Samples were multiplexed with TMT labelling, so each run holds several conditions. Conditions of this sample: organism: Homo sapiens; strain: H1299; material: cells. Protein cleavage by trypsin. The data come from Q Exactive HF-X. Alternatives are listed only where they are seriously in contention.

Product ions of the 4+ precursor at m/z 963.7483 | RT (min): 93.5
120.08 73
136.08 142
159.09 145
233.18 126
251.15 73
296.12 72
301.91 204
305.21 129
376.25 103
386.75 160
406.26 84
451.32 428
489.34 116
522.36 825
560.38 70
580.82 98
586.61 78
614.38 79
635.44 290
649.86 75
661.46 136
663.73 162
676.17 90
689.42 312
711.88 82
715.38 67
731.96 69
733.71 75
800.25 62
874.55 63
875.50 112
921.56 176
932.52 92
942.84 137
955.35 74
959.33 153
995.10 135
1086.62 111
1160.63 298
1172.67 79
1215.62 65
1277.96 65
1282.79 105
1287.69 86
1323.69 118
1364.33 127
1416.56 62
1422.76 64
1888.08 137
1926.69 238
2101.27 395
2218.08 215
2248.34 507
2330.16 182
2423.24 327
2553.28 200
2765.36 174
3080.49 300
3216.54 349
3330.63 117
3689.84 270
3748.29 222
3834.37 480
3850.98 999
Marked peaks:
451.32,y1+ +K[TMTpro]
522.36,y2+ +A
635.44,y3+ +I
386.75,y4++ +H
1086.62,y8+
649.86,y10++ +PD
715.38,y11++ +M
2218.08,y18+
1215.62,y20++ +VL
376.25,b1+ +[TMTpro]-A
489.34,b2+ +I
560.38,b3+ +A
689.42,b4+ +E
875.50,b5+ +W
932.52,b6+ +G
1160.63,b8+ +LD
1323.69,b9+ +Y
1422.76,b10+ +V
2423.24,b19+
3080.49,b26+
3330.63,b28+ +HI
136.08,imm Y
159.09,imm W
305.21,cleaved tag
Candidates, best first:
1. [TMTpro]-AIAEWGLDYVVLTSVDRDDMPDGGAEHIAK[TMTpro], probability 0.99
Modifications: a TMTpro tag on the N-terminus and a TMTpro tag on K30 | Elemental formula: C158[13C]14H269N39[15N]4O54S | Mass error: -1.5 ppm | Order not fixed by the main ion series: L7-D8, V11-L12, T13-D19, P21-D22, G23-E26